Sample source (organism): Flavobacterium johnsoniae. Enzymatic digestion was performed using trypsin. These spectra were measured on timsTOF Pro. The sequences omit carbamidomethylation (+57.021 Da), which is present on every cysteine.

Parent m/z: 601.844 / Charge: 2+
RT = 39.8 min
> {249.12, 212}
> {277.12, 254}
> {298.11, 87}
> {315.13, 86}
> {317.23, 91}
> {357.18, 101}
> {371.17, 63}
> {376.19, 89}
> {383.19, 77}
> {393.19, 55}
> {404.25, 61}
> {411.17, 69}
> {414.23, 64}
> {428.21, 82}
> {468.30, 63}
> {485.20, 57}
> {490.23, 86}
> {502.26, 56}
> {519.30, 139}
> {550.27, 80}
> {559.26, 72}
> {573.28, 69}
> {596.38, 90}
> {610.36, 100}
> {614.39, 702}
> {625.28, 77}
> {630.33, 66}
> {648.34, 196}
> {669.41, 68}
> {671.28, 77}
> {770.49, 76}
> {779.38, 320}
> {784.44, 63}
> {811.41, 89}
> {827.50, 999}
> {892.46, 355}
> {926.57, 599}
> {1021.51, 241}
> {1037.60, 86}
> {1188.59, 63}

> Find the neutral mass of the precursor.
Evaluating 2 × (m/z − 1.00728) gives 1201.673 Da.

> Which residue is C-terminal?
The residue is lysine (K).

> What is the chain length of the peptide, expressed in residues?
Peptide length = 12 residues.

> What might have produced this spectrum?
1) FEVGGVPLSVAK | high

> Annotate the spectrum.
249.12 (a2); 277.12 (b2); 376.19 (b3); 404.25 (y4); 490.23 (b5); 519.30 (y11-H2O 2+); 596.38 (y6-H2O); 614.39 (y6); 770.49 (y8); 827.50 (y9); 926.57 (y10); 1037.60 (y11-H2O)

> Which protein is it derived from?
Large ribosomal subunit protein uL16 (rplP, A5FMZ3), residues 106 to 117.

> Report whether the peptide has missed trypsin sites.
Zero.